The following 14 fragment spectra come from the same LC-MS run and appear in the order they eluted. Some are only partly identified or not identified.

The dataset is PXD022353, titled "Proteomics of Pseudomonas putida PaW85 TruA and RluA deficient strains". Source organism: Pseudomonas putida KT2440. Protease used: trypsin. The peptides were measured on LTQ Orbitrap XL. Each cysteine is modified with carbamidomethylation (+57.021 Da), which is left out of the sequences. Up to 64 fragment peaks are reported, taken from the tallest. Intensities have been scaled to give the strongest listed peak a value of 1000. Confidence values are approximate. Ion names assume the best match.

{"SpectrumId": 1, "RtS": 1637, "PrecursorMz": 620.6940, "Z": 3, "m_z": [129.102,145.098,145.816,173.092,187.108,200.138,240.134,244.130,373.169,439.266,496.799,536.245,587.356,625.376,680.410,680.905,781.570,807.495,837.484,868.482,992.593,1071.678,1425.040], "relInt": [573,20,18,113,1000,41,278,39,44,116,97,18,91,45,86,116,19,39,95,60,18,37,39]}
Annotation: 187.108 y2 +PA | 625.376 y7 | 992.593 y11 | 496.799 y11 2+ | 680.410 y15 2+ | 173.092 b2 +TA | 244.130 b3 +A | 373.169 b4 +E | 868.482 b9 | 837.484 b18 2+ | 145.098 a2 | 200.138 AK internal | 240.134 PAA internal | 439.266 PAAAK internal
Peptide: TAAEKPAAKPAAKPAAAKPA, good, 90%

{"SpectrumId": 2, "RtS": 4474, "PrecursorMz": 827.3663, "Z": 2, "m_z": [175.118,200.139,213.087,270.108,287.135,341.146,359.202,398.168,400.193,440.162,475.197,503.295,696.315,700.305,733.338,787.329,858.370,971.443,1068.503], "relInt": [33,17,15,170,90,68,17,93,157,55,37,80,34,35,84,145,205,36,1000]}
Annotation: 175.118 y1 +R | 400.193 y4 +AN(-nh3)G | 700.305 y7 +NAD | 787.329 y8 +S | 858.370 y9 +A | 971.443 y10 +I | 1068.503 y11 +P | 733.338 y15 2+ | 696.315 y14-NH3 2+ | 440.162 b5-H2O | 213.087 PD internal | 270.108 GPD internal | 341.146 PDQ internal | 398.168 GPDQ internal
Peptide: GMGPDQPIASNADAN(-nh3)GR, fair, 70%

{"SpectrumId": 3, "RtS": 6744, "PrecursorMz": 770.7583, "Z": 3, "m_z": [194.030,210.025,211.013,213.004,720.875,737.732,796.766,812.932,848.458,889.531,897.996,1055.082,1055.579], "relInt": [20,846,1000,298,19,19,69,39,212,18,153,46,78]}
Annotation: 889.531 y8 | 720.875 y13 2+ | 812.932 y15 2+ +AI | 848.458 y16 2+ +A | 897.996 y17 2+ +V | 1055.082 y20 2+ +ADK | 1055.579 y20 2+ isotope
Peptide: VTADKVAAISTEAYPVPAPRPR via the M+1 peak, good, 90%

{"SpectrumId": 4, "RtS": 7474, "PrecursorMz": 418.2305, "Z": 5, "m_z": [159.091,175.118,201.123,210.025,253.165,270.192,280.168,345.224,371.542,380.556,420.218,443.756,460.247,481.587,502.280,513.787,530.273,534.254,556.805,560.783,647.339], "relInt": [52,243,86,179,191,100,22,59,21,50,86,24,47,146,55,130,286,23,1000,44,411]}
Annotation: 175.118 y1 +R | 280.168 y4 2+ +RLD | 443.756 y7 2+ +VLD | 556.805 y9 2+ +PE | 371.542 y9 3+ | 481.587 y12 3+ +DSK | 270.192 b2 +IR | 201.123 b3 2+ +M | 530.273 b4 +E | 253.165 b2-NH3 | 502.280 a4
Peptide: IRMEIDSKPEVLDRLDR via the M+2 peak, firm, 99%

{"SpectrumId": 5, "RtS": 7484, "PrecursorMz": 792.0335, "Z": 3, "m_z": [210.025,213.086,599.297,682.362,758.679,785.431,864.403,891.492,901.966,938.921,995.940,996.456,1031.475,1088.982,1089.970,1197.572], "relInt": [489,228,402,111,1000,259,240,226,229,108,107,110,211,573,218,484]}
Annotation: 864.403 y8 | 1197.572 y11 +PHV | 599.297 y11 2+ | 995.940 y17 2+ | 1031.475 y18 2+ +A | 1088.982 y19 2+ +D | 758.679 y20 3+ +P | 213.086 PD internal
Peptide: VPDAGSYWYHPHVSSSEELGR via the M+1 peak, good, 90%

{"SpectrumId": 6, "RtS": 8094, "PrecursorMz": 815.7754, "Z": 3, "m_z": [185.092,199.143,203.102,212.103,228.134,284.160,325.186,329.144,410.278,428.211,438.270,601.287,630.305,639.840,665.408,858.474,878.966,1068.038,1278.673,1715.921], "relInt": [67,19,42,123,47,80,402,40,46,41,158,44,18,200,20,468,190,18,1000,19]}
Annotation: 665.408 y6 | 1278.673 y12 | 639.840 y12 2+ | 1715.921 y16 | 858.474 y16 2+ | 203.102 b2 +TT | 630.305 b6 | 185.092 b2-H2O | 284.160 b3-H2O | 212.103 PN internal | 228.134 VQ internal | 325.186 PNL internal | 329.144 QEA internal | 428.211 VQEA internal | 438.270 PNLI internal
Peptide: TTVQEAVPNLIPTQDATPRPAPK via the M+1 peak, tentative, 60%

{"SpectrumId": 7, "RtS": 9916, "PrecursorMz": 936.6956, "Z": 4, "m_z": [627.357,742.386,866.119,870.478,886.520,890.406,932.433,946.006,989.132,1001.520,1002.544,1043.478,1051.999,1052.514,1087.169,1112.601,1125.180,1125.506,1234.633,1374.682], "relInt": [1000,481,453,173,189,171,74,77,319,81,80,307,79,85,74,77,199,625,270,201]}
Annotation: 627.357 y7 | 742.386 y8 +D | 870.478 y9 +K | 1001.520 y10 +M | 1051.999 y21 2+ | 1125.180 y32 3+ | 1125.506 b21 2+ | 1043.478 y21-NH3 2+ | 932.433 b9-H2O
Peptide: ALAIDMYGDGKHTEHPQDAQAFMAAAMKDPAAAAAR via the M+2 peak, tentative, 60%

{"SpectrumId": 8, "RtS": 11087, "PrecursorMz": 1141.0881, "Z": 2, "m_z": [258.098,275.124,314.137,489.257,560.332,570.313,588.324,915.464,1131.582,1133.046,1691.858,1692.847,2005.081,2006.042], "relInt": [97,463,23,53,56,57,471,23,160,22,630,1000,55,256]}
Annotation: 915.464 y8 | 1691.858 y16 | 2005.081 y19 +TLV | 275.124 b2 +HH | 489.257 b4 +TL | 588.324 b5 +V | 570.313 b5-H2O | 560.332 a5 | 1131.582 parent-NH3 2+ | 1692.847 y16 isotope
Peptide: HHTLVPGGYAFLAPGAEWSLR via the M+2 peak, tentative, 60%

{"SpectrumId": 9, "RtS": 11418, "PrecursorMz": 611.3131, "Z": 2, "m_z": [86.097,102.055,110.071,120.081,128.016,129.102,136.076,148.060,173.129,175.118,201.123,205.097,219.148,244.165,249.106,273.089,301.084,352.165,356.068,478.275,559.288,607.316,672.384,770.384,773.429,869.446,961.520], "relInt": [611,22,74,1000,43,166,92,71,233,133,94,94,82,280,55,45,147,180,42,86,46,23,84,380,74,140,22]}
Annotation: 175.118 y1 +R | 478.275 y4 +GVF | 607.316 y5 +E | 770.384 y6 +Y | 869.446 y7 +V | 205.097 b2 +FG | 352.165 b3 +F | 102.055 imm E | 120.081 imm F | 136.076 imm Y
Peptide: FGFVYEGVFR via the M+1 peak, firm, 99%

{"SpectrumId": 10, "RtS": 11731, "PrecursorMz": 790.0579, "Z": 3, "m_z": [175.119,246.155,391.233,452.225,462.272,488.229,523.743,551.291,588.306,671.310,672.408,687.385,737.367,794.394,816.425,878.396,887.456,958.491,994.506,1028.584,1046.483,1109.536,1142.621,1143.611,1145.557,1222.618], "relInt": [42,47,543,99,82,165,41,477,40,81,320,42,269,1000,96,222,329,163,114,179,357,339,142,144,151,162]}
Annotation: 175.119 y1 +R | 452.225 y3 +NY | 737.367 y5 +WV | 794.394 y6 +G | 994.506 y8 +SL | 1109.536 y9 +D | 1222.618 y10 +L | 551.291 b5 | 878.396 b8 +PDD | 488.229 b9 2+ +P | 1046.483 b10 +A | 523.743 b10 2+ | 1145.557 b11 +V | 958.491 b18 2+
Peptide: AHQLTPDDPAVLDSLGWVNYR via the M+1 peak, firm, 99%

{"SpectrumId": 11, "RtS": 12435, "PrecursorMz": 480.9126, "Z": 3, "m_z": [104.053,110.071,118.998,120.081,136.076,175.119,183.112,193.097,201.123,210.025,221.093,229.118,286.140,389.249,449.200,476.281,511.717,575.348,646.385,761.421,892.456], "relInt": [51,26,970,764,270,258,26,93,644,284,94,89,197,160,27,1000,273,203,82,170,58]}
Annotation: 175.119 y1 +R | 389.249 y3 +TI | 476.281 y4 +S | 575.348 y5 +V | 646.385 y6 +A | 761.421 y7 +D | 892.456 y8 +M | 229.118 b2 +DL | 286.140 b3 +G | 449.200 b4 +Y | 201.123 a2 | 193.097 GY-CO internal | 221.093 GY internal | 104.053 imm M | 136.076 imm Y
Peptide: DLGYVMDAVSTIR via the M+1 peak, firm, 99%

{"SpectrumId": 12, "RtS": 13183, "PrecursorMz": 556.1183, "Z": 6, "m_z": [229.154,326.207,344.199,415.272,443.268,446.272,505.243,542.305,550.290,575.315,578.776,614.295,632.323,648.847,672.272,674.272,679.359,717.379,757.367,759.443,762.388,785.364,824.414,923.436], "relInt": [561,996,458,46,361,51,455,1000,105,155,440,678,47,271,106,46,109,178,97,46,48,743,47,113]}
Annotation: 542.305 y6 | 679.359 y7 +H | 505.243 y10 2+ +SNE | 578.776 y11 2+ +F | 614.295 y12 2+ +A
Peptide: AVEGTEFSILNDAFKGPTLIAFSNEHPGAAAR via the M+1 peak, tentative, 55%

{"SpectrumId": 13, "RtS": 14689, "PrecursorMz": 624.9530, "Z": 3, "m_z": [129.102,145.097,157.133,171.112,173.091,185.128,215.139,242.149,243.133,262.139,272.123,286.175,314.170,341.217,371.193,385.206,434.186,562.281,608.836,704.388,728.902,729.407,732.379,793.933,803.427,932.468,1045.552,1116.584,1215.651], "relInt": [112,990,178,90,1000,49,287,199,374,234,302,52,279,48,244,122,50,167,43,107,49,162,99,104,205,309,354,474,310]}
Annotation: 262.139 y2 +DK | 434.186 y4 +DG | 185.128 b2 +LA | 242.149 b3 +G | 371.193 b4 +E | 129.102 y1-H2O | 157.133 a2
Peptide: LAGEAITDYNM(ox)IEDGDK via the M+2 peak, good, 85%

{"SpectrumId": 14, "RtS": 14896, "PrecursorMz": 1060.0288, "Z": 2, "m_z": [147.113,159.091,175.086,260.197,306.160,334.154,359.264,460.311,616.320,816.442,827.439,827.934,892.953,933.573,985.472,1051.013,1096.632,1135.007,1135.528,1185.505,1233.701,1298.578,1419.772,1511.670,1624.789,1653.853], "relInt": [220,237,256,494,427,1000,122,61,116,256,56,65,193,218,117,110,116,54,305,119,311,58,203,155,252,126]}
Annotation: 147.113 y1 +K | 260.197 y2 +L | 359.264 y3 +V | 460.311 y4 +T | 933.573 y8 | 1096.632 y9 +Y | 1233.701 y10 +H | 1419.772 y12 +GE | 1653.853 y14 +SF | 827.439 y14 2+ | 892.953 y15 2+ +M | 334.154 b2 +FW | 1298.578 b10 | 1511.670 b12 +NV | 306.160 a2 | 1051.013 parent-NH3 2+ | 159.091 imm W | 827.934 y14 2+ isotope
Peptide: FWMSFGEHYINVFTVLK via the M+1 peak, firm, 99%